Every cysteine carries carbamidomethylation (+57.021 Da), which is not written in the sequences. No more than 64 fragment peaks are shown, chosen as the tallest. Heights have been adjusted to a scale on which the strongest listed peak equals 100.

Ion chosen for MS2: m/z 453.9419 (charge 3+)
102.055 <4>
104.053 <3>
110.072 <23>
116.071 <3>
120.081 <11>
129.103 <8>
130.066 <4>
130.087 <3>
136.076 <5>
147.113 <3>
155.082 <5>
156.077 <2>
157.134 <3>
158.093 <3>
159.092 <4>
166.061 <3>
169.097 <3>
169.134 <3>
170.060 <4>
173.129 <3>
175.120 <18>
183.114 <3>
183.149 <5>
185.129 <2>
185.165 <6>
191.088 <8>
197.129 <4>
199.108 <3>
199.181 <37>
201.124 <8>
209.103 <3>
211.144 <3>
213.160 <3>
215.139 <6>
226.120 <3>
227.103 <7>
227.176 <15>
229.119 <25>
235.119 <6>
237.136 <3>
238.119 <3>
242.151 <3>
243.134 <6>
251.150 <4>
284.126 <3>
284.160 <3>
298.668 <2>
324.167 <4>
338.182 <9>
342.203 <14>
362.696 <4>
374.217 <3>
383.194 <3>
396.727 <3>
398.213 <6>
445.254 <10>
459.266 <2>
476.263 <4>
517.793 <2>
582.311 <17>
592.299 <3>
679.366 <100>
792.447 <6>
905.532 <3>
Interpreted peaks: 102.055 = immonium E, 110.072 = immonium H, 158.093 = y1-NH3+, 175.120 = y1+, 183.149 = internal LP-CO, 185.165 = internal LV-CO, 199.181 = a2+, 201.124 = internal VE-CO, 209.103 = internal HA, 211.144 = internal LP, 213.160 = internal LV, 215.139 = internal EL-CO, 227.176 = b2+, 229.119 = internal VE, 235.119 = internal PH, 243.134 = internal EL, 342.203 = internal LVE, 374.217 = y4+, 396.727 = y8++, 445.254 = y5+, 517.793 = y10++, 582.311 = y6+, 679.366 = y7+, 792.447 = y8+, 905.532 = y9+
Assignment: LLVELLPHAGAAR
Estimated confidence: 0.99
Lower-ranked matches: none
Modifications: none
Calculated monoisotopic mass: 1358.8034 Da
Error: +0.3 ppm
Explained intensity: 68%
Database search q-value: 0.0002
Species: Streptomyces rimosus
Order not fixed by the main ion series: G10-A12

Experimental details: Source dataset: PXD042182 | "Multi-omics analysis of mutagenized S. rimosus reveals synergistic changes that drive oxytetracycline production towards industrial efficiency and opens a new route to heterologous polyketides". The sample was prepared from Streptomyces rimosus subsp. rimosus. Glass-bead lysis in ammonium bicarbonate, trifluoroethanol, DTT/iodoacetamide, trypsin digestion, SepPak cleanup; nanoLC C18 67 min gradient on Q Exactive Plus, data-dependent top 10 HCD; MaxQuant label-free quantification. Sample details: material: cells. Digested with trypsin. Charge deconvolution was applied to those fragments whose charge was readable.